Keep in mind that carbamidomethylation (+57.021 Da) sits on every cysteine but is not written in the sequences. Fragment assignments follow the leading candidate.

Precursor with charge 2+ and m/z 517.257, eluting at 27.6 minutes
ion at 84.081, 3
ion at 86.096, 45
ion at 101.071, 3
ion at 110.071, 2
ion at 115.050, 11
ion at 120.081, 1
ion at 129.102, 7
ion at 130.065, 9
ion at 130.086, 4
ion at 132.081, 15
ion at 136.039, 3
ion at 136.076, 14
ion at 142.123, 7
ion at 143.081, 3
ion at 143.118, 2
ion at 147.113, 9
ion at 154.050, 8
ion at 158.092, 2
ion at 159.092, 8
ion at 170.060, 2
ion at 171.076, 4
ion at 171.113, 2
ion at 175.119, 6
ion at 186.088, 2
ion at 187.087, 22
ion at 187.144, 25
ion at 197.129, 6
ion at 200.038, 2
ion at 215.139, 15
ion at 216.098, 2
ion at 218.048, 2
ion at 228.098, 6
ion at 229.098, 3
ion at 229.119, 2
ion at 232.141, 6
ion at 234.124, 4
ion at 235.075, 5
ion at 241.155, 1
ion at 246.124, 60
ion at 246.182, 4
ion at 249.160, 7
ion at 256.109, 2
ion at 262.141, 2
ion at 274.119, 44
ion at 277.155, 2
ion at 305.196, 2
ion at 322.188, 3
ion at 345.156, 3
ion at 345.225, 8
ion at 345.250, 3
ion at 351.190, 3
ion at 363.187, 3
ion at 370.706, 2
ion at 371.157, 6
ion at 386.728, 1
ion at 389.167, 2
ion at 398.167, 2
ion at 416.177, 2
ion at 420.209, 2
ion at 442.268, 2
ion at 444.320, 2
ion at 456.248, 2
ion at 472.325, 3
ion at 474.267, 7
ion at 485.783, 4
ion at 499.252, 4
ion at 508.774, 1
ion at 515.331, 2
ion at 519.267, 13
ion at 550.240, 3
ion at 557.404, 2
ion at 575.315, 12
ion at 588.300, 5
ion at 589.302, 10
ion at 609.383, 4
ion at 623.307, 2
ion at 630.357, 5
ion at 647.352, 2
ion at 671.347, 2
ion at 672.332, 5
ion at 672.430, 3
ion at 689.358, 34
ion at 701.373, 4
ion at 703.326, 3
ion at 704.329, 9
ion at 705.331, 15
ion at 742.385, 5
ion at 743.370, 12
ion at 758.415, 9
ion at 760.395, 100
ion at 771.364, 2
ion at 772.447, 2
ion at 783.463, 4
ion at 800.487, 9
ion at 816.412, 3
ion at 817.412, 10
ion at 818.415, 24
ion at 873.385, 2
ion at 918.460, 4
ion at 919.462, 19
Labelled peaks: y7+ 760.395; a2+ 246.124; L/I immonium 86.096; b2+ 274.119; y6+ 689.358; y7-NH3+ 743.370; y5+ 575.315; W immonium 159.092; y3+ 345.225; y4+ 474.267; y1+ 175.119; y2+ 232.141; y6-NH3+ 672.332; y7-H2O+ 742.385; b3+ 345.156; int. IG 171.113; int. NT 216.098; y6-H2O+ 671.347; int. ANTE 416.177; b2-H2O+ 256.109; int. IG-CO 143.118; y1-NH3+ 158.092; int. AN 186.088
Best candidate: SWANTEIGR - 0.99
Modifications: none
Molecular formula: C44H68N14O15
Bond coverage: 7 of 8
Residues the ladder does not order: S1-W2
Probable second peptide in the scan: ITLDAPGTDK [z=2] - y1+ 147.113; b2+ 215.139; y2+ 262.141; y3+ 363.187; y4+ 420.209; y6+ 588.300; y7+ 703.326; y8+ 816.412

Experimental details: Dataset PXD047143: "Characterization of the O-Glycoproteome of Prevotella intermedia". The sample originates from Prevotella intermedia ATCC 25611 = DSM 20706. Sample details: strain: ATCC 25611. The proteins were cleaved with trypsin. The mass spectrometer was Orbitrap Fusion Lumos.